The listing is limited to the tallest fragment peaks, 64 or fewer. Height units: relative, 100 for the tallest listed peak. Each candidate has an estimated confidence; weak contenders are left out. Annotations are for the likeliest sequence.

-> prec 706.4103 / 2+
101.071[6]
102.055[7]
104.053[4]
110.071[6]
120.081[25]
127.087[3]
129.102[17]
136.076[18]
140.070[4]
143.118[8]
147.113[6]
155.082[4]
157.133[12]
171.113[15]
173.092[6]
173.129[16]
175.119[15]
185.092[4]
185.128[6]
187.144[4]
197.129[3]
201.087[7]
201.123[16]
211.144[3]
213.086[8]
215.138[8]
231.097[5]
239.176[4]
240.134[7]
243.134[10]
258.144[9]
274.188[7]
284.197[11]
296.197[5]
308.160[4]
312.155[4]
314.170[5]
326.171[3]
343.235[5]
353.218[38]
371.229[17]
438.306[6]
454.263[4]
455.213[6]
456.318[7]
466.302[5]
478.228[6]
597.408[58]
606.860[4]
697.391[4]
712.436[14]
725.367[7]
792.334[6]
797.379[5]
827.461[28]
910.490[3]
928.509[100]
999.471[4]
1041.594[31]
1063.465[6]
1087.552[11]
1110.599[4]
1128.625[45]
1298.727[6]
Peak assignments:
ion	m/z
y8	928.509
y5	597.408
y10	1128.625
b4-H2O	353.218
y9	1041.594
y7	827.461
b4	371.229
int(LS)	201.123
int(LS-CO)	173.129
y1	175.119
b2	171.113
y6	712.436
b3	284.197
int(GLS)	258.144
int(IT)	215.138
a2	143.118
int(DP)	213.086
y2	274.188
int(GLS-H2O)	240.134
y12	1298.727
b5-H2O	466.302
a4	343.235
int(DP-CO)	185.092
int(IT-CO)	187.144
int(DPL)	326.171
int(PL)	211.144
int(IT-H2O)	197.129
Putative peptide: LGLSITDDPLIVR
Certainty: 99%
Molecular formula: C63H110N16O20
Precursor error: -1.5 ppm
Share of listed intensity explained: 66%
Measured neutral mass: 1410.806 Da

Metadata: Digestion enzyme: trypsin. MS instrument: Orbitrap Exploris 480 | fragmentation: HCD.